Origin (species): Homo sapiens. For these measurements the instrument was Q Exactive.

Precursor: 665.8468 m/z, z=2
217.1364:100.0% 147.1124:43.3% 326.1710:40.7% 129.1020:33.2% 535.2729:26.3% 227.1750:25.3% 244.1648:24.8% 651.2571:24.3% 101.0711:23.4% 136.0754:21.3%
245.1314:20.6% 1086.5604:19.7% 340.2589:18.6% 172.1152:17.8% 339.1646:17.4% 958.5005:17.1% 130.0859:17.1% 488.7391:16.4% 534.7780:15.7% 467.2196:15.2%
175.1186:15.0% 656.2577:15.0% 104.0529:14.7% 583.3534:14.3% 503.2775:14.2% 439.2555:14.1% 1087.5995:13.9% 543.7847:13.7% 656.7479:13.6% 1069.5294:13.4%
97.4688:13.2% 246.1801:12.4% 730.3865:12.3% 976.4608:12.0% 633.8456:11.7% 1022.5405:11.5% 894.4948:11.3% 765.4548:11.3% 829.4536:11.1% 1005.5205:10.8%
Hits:
* MIQEVM(ox)HSLVK 0.99
Modifications: oxidation on M6; Formula: C57H99N15O17S2; Error: +0.4 ppm; Bond coverage: 7 of 10; Protein: Exocyst complex component 2 (EXOC2, Q96KP1); Protein positions: 505-515; Protein's organism: Homo sapiens; Precursor neutral mass: 1329.679 Da; Residues the ladder does not order: M1-I2, H7-L9
Annotation: imm. Q = 101.07 | imm. M = 104.05 | y1-H2O+ = 129.10 | y1-NH3+ = 130.09 | y1+ = 147.11 | a2+ = 217.14 | b2+ = 245.13 | y2+ = 246.18 | y9-H2O++ = 534.78 | y9-NH3++ = 535.27 | y9++ = 543.78 | y5+ = 583.35 | precursor-CH4SO++ = 633.85 | y6+ = 730.39 | y7-CH4SO+ = 765.45 | y7+ = 829.45 | y8-CH4SO+ = 894.49 | y8+ = 958.50 | y9-NH3+ = 1069.53 | y9+ = 1086.56